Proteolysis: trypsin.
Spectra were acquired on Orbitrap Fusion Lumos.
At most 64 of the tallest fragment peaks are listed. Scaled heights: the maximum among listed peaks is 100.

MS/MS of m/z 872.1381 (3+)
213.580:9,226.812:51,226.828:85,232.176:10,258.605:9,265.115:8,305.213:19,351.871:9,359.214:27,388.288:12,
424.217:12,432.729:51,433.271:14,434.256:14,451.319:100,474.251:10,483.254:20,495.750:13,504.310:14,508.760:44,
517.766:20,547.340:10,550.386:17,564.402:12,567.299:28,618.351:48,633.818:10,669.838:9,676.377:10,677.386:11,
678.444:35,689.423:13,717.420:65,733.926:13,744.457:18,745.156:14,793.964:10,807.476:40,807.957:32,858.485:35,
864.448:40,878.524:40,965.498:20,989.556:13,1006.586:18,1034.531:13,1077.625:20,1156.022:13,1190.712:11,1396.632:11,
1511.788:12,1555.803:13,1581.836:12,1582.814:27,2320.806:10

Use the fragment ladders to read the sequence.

The precursor m/z of 872.1381 at charge 3+ translates to a neutral mass of 2613.392 Da.

y series read C-terminus first; origin at water plus a proton (19.018):
y1 451.319: +432.301 = K(+304.21)
y2 564.402: +113.083 = L/I
y3 678.444: +114.042 = N
y4 807.476: +129.032 = E
y5 878.524: +71.048 = A
y6 1006.586: +128.062 = Q
y7 1077.625: +71.039 = A
y8 1190.712: +113.087 = L/I
Taking the last y ion from MH+ leaves 1423.69 = a stretch of undetermined residues

b ions, from the N-terminus, starting at a proton (1.007):
b? 433.271: +432.264 = possibly Q, or A + G, after taking off the terminal +304.21
b? 504.310: +71.039 = A
b? 618.351: +114.041 = N
b? 717.420: +99.069 = V
b? 864.448: +147.028 = M(+15.99)
b? 965.498: +101.050 = T

Across the two ladders, b 965.498 to the complement of y 1190.712: 459.20 = a stretch of undetermined residues

The steps fix [432.264]ANVM(+15.99)T[459.20]LAQAENLK(+304.21), where a mass stands for residues that they leave open. I and L are not distinguished.

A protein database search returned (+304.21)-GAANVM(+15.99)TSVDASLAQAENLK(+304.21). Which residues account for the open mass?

432.264 = (+304.21)-GA (calculated 432.266)
459.20 = SVDAS (calculated 459.197)
Peptide mass: 2613.393 Da (calculated).

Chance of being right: 99%
Peak annotations:
451.319	y1
564.402	y2
678.444	y3
807.476	y4
878.524	y5
1006.586	y6
1077.625	y7
1190.712	y8
433.271	b2
504.310	b3
618.351	b4
717.420	b5
864.448	b6
965.498	b7
989.556	y6-17
1034.531	b8-18
689.423	a5
305.213	whole tag